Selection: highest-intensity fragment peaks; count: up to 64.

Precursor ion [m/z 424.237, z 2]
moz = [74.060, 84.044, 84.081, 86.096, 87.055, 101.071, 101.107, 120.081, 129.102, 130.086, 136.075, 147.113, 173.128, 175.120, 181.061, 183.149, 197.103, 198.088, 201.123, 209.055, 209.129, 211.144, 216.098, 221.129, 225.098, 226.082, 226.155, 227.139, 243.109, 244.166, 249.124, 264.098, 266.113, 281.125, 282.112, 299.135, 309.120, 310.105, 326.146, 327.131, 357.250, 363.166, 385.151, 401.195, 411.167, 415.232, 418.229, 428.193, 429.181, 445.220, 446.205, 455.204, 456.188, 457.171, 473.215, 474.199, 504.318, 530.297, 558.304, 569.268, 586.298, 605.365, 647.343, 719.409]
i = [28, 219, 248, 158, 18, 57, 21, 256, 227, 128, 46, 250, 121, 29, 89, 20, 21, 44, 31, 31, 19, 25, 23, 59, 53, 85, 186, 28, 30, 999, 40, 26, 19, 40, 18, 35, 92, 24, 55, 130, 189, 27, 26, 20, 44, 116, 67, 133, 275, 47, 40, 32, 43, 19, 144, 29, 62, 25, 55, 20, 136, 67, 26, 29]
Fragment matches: y1 +K 147.113, y2 +P 244.166, y3 +L 357.250, y4 +F 504.318, y5 +T 605.365, y6 +N 719.409, b2 +QN 243.109, y1-H2O 129.102, y1-NH3 130.086, y2-H2O 226.155, y2-NH3 227.139, b2-H2O 225.098, b2-NH3 226.082, b3-H2O 326.146, b3-NH3 327.131, b4-H2O 473.215, b4-NH3 474.199, b5-H2O 586.298, a1 101.071, precursor-H2O 2+ 415.232, int(LP-CO) 183.149, int(NT-H2O) 198.088, int(LP) 211.144, int(NT) 216.098, int(TF-CO) 221.129, int(TF) 249.124, int(NTF) 363.166, imm T 74.060, imm Q-NH3 84.044, imm K-NH3 84.081, imm L/I 86.096, imm N 87.055, imm K 101.107, imm F 120.081
Best match: QNTFLPK, high, 99%
Chemical formula: C39H62N10O11
Monoisotopic mass: 846.4600 Da
Explained intensity: 73%
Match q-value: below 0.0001
Protein match: Tic22-like family protein (KIW84_012783, A0A9D5BIU7)
Species: Pisum sativum
Measured neutral mass: 846.459 Da
Residues the ladder does not order: none

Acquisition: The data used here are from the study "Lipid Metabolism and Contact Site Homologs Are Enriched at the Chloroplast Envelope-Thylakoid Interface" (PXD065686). Source organism: Lathyrus oleraceus. Sample conditions: material: chloroplast membrane fraction; extract: sucrose gradient membrane fraction, in-gel tryptic digest. The proteins underwent trypsin digestion. MS instrument: Orbitrap Eclipse.